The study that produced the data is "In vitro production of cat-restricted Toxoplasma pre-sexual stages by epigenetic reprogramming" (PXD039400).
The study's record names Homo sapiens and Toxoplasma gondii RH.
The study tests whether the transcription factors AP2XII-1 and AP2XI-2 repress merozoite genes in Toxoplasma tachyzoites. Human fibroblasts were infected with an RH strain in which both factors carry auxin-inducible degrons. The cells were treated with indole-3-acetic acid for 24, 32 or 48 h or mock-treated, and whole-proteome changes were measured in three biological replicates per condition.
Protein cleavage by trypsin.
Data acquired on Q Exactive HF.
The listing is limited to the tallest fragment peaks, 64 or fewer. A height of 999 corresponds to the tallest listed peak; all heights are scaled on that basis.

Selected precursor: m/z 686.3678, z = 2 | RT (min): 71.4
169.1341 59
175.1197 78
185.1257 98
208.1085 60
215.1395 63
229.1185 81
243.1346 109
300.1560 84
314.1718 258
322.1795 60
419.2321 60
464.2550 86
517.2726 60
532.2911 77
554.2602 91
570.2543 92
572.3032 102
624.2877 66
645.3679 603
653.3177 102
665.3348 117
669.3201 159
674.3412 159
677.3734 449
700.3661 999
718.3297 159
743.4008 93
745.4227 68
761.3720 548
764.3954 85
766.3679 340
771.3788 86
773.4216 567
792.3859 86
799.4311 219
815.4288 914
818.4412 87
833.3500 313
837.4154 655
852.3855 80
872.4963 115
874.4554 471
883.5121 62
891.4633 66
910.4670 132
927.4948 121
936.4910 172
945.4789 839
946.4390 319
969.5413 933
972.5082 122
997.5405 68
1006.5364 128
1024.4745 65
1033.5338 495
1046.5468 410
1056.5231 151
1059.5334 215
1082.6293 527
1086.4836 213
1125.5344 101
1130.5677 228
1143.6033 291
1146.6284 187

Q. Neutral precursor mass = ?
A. With 1.00728 as the proton mass, (m/z − 1.00728) × 2 = 1370.721 Da.

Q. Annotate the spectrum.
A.
175.12 → y1
665.33 → y5
766.37 → y6
837.42 → y7
936.49 → y8
1033.53 → y9
517.27 → y9^2
1146.63 → y10
773.42 → y7-CH4SO
969.54 → y9-CH4SO
1082.63 → y10-CH4SO
208.11 → b2-H2O
322.18 → b3-NH3
419.23 → b4-NH3
818.44 → b8-H2O
677.37 → p-H2O^2

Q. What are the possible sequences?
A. QPLPVATETM(ox)LR [high, 99%]